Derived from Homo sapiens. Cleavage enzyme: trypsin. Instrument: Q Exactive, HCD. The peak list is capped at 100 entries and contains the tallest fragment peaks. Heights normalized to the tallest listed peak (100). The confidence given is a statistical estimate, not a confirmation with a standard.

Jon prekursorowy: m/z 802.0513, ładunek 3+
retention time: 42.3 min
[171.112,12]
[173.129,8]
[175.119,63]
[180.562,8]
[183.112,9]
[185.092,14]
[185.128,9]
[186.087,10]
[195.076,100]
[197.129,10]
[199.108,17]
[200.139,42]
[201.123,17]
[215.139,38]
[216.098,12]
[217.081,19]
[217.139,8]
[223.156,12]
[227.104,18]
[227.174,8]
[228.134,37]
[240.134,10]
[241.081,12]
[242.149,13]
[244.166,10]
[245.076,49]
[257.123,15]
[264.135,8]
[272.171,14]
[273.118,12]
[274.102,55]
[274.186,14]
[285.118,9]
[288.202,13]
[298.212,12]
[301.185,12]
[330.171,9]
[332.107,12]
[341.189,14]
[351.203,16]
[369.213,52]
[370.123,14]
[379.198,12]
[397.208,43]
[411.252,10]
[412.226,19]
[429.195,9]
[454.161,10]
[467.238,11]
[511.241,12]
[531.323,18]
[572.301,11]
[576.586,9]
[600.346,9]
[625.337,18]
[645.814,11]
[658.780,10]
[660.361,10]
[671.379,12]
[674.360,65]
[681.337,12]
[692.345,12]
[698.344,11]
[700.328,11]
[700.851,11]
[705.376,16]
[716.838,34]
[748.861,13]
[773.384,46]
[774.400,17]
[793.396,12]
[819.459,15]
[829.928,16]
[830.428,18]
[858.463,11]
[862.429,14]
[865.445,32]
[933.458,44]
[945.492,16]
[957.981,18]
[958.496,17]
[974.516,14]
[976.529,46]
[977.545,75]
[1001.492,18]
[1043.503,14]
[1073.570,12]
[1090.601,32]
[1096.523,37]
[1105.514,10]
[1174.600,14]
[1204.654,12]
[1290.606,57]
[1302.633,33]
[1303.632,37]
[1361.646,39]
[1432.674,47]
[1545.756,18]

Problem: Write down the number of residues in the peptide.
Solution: Residue count: 23.

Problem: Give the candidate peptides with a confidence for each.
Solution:
#1 SADESGQALLAAGHYASDEVREK [99%]

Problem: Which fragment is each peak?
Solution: 257.123 -> int(GQA); 273.118 -> int(SGQ); 274.102 -> b3; 298.212 -> int(ALL); 332.107 -> int(DES); 379.198 -> y6-H2O(2+); 467.238 -> y8(2+); 531.323 -> y4; 645.814 -> y11(2+); 660.361 -> y5; 681.337 -> y12(2+); 716.838 -> y13(2+); 773.384 -> y14(2+); 829.928 -> y15(2+); 830.428 -> y15(2+)+i; 862.429 -> y7; 865.445 -> y16(2+); 933.458 -> y8; 957.981 -> y18(2+); 1001.492 -> y19(2+); 1043.503 -> b11; 1096.523 -> y9; 1290.606 -> y11; 1361.646 -> y12; 1432.674 -> y13; 1545.756 -> y14